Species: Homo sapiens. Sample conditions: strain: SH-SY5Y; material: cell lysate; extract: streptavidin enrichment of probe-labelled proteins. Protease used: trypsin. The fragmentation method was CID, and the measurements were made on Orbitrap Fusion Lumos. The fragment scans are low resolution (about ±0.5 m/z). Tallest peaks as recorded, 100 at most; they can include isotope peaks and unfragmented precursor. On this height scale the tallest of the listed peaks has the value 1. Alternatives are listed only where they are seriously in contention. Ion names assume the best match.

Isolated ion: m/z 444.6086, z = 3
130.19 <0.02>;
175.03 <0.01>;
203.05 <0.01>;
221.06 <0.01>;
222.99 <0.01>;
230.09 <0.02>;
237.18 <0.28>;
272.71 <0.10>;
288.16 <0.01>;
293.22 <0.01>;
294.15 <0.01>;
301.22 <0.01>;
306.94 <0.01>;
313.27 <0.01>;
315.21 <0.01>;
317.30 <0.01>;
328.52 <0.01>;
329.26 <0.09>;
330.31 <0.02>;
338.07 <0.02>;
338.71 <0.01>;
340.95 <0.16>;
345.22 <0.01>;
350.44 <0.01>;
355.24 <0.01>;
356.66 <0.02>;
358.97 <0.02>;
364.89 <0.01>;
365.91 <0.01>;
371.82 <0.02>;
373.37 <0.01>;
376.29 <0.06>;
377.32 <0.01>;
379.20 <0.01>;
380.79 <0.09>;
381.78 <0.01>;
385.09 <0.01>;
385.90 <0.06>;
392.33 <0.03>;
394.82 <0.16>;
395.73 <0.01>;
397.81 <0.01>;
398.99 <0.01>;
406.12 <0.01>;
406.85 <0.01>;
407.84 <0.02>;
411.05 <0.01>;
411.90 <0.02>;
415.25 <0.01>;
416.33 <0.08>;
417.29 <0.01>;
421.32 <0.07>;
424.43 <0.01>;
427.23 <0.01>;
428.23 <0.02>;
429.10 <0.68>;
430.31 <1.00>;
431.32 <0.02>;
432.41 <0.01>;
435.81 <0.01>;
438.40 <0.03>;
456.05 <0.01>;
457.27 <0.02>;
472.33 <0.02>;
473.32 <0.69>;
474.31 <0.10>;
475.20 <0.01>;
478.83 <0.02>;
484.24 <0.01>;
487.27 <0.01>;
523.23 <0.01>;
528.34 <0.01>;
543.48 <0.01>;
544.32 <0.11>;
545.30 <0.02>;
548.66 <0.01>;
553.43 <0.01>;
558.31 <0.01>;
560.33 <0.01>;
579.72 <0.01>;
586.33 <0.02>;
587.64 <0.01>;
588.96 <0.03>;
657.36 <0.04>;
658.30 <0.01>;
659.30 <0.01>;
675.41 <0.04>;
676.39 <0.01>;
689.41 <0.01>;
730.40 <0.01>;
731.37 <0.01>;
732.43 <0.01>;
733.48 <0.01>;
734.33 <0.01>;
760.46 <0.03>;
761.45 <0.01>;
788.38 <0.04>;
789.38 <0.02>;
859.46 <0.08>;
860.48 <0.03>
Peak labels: {"376.29": "y1", "473.32": "y2", "237.18": "y2 2+", "544.32": "y3", "272.71": "y3 2+", "675.41": "y4", "438.40": "y6 2+", "457.27": "b2", "586.33": "b3", "657.36": "b4", "329.26": "b4 2+", "788.38": "b5", "394.82": "b5 2+", "859.46": "b6", "430.31": "b6 2+", "421.32": "b6-H2O 2+", "377.32": "y1 13C", "474.31": "y2 13C", "545.30": "y3 13C", "658.30": "b4 13C", "676.39": "y4 13C", "789.38": "b5 13C", "860.48": "b6 13C"}
Candidate peptides:
1. VK[TMT6plex]EAMAPK[TMT6plex], confident
Modifications: a TMT 6/10/11-plex tag on K2 and a TMT 6/10/11-plex tag on K8 | Elemental formula: C54[13C]8H108N12[15N]2O15S | Error: -0.7 ppm | Matched intensity: 62% | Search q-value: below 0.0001 | Source protein: Beta-casein (CSN2, P02666) | Protein positions: 113-120